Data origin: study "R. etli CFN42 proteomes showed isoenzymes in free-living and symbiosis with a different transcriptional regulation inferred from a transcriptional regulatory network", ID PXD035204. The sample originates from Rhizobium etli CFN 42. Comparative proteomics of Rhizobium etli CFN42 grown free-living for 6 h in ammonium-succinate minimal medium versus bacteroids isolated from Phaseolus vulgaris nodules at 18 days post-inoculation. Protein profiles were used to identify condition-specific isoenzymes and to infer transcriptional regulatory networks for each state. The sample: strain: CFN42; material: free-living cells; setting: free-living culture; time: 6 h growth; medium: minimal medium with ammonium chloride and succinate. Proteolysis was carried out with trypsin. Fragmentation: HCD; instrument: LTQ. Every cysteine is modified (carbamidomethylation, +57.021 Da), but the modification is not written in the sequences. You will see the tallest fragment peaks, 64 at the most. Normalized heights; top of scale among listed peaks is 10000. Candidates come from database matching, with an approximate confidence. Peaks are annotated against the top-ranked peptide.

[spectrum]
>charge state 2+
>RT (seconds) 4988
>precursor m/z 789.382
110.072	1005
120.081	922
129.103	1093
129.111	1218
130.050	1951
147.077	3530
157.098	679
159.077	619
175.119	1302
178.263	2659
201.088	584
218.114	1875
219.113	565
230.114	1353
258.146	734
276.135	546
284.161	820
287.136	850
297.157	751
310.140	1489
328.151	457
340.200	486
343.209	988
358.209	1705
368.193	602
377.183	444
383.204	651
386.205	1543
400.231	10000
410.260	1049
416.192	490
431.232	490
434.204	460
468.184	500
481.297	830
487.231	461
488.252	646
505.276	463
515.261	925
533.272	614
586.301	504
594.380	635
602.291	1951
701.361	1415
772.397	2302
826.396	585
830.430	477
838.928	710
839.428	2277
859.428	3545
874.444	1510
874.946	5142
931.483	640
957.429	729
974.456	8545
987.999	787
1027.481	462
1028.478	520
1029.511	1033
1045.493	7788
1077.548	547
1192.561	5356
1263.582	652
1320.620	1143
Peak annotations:
175.119,y1 +R
400.231,y3 +PQ
515.261,y4 +D
602.291,y5 +S
701.361,y6 +V
772.397,y7 +A
859.428,y8 +S
974.456,y9 +N[Deamidated]
1045.493,y10 +A
1192.561,y11 +F
1320.620,y13 +GA
157.098,b2 +GV
258.146,b3 +T
386.205,b5 +GA
533.272,b6 +F
383.204,y3-NH3
957.429,y9-NH3
1027.481,y10-H2O
297.157,b4-H2O
368.193,b5-H2O
586.301,b7-H2O
129.103,a2
358.209,a5
505.276,a6
159.077,int TG
219.113,int AF
230.114,int TGA
276.135,int GAF
377.183,int TGAF
120.081,immonium F
1028.478,y10-H2O isotope
Best hit: GVTGAFAN[Deamidated]SAVSDPQR
Probability correct: 0.99
PTMs: deamidation on N8; Theoretical neutral mass: 1576.7481 Da; Matched intensity: 61%; Backbone bonds with an ion: 12 of 15; From protein: Pyrroline-5-carboxylate reductase (proC, Q2K5V4); Position in protein: 134-149; Precursor neutral mass: 1576.749 Da; Order taken from the database: G1-V2, G4-A5, P14-Q15